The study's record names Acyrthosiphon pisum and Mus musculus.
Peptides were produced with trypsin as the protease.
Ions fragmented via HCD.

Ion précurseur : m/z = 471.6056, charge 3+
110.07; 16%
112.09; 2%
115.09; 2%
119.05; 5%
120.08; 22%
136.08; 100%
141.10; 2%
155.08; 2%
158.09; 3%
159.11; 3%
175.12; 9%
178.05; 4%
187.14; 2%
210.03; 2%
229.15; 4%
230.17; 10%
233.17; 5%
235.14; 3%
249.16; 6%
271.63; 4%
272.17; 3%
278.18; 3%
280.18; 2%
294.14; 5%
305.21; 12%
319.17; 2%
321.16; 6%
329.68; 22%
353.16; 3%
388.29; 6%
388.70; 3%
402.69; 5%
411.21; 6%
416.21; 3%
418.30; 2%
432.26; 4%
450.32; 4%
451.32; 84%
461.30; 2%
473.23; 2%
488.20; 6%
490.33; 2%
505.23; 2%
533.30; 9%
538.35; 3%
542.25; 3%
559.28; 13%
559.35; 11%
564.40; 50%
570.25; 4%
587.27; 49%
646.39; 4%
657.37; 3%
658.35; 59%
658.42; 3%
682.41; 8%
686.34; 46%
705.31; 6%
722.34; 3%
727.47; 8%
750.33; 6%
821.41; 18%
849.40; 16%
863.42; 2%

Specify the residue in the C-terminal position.
Lysine, i.e. K.

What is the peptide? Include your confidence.
VC[Carbamidomethyl]RGNVYLK[TMTpro] (99%)

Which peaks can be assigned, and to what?
451.32 y(1) +K[TMTpro] | 564.40 y(2) +L | 727.47 y(3) +Y | 657.37 y(8)²⁺ | 416.21 b(3) +VC[Carbamidomethyl]R | 473.23 b(4) +G | 587.27 b(5) +N | 294.14 b(5)²⁺ | 686.34 b(6) +V | 849.40 b(7) +Y | 570.25 b(5)-NH3 | 559.28 a(5) | 658.35 a(6) | 821.41 a(7) | 488.20 internal-C[Carbamidomethyl]RGN | 112.09 imm R-NH3 | 136.08 imm Y | 305.21 tag ion